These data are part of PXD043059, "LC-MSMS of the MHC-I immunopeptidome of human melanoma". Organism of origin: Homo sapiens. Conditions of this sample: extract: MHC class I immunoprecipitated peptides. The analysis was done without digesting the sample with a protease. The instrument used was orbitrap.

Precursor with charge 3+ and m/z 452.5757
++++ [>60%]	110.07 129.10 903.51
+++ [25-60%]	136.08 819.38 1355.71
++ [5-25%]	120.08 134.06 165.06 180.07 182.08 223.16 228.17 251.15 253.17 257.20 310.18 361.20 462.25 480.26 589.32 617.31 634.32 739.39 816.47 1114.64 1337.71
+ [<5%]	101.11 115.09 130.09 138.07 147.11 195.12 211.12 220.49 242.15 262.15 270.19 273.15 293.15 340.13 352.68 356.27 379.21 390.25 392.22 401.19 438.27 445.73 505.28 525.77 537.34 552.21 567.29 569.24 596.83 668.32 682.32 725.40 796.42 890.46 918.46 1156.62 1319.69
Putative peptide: HLQTHSDVKKY
Confidence in the match: near certain
Calculated monoisotopic mass: 1354.6993 Da; Matched intensity: 47%; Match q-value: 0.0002; Neutral mass: 1354.705 Da
Identified fragments: 101.11 is K immonium, 110.07 is H immonium, 136.08 is Y immonium, 182.08 is y1, 223.16 is a2, 228.17 is internal VK, 242.15 is internal LQ, 251.15 is b2, 257.20 is internal KK, 293.15 is y2-NH3, 310.18 is y2, 340.13 is internal HSD, 352.68 is b6++, 356.27 is internal VKK, 361.20 is b3-H2O, 379.21 is b3, 401.19 is b7-H2O++, 438.27 is y3, 462.25 is b4-H2O, 480.26 is b4, 537.34 is y4, 739.39 is y6, 819.38 is b7, 1156.62 is b10-H2O, 1355.71 is precursor